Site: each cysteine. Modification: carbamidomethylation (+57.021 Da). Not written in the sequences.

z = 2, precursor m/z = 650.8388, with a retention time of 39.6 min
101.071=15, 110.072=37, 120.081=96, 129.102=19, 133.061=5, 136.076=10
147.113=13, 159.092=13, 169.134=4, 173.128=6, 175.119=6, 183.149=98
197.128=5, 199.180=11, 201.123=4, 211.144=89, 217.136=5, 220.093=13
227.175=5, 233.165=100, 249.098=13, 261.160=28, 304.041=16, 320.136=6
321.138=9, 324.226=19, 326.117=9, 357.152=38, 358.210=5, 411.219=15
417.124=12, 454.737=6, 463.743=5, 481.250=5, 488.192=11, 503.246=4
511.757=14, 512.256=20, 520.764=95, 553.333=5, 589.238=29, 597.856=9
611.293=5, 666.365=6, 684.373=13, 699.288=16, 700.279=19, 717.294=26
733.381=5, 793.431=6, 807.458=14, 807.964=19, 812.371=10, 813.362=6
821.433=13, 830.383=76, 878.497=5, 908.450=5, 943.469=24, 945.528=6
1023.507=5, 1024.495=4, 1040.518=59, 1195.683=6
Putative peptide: LFPLIQTMHSN
How sure: 0.99
Modifications: none; Elemental formula: C59H93N15O16S; Monoisotopic mass: 1299.6645 Da; Precursor error: -1.1 ppm; Matched intensity: 76%; Protein match: Polyadenylate-binding protein 4 (PABPC4, Q13310); Location: 575-585; Taxon: Homo sapiens; Measured neutral mass: 1299.663 Da; Order taken from the database: L1-F2
Assignments:
y1: 133.061
y2: 220.093
y3: 357.152
y4: 488.192
y5: 589.238
y6: 717.294
y7: 830.383
y8: 943.469
y9: 1040.518
y9^2: 520.764
b2: 261.160
b3: 358.210
y6-18: 699.288
y6-17: 700.279
y7-18: 812.371
y7-17: 813.362
y9-18^2: 511.757
a2: 233.165
int. PL-28: 183.149
int. LI-28: 199.180
int. PL: 211.144
int. LI: 227.175
int. PLI: 324.226
int. PLIQT: 553.333
int. PLIQTM: 684.373
immonium Q: 101.071
immonium H: 110.072
immonium F: 120.081

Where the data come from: The analysed material came from Homo sapiens. Experimental condition: run type: fraction series; strain: Hep3B; material: cells; health: hepatocellular carcinoma; method: Q Exactive, data-dependent LC-MS/MS; fraction: fraction 20. Spectra were acquired by HCD fragmentation.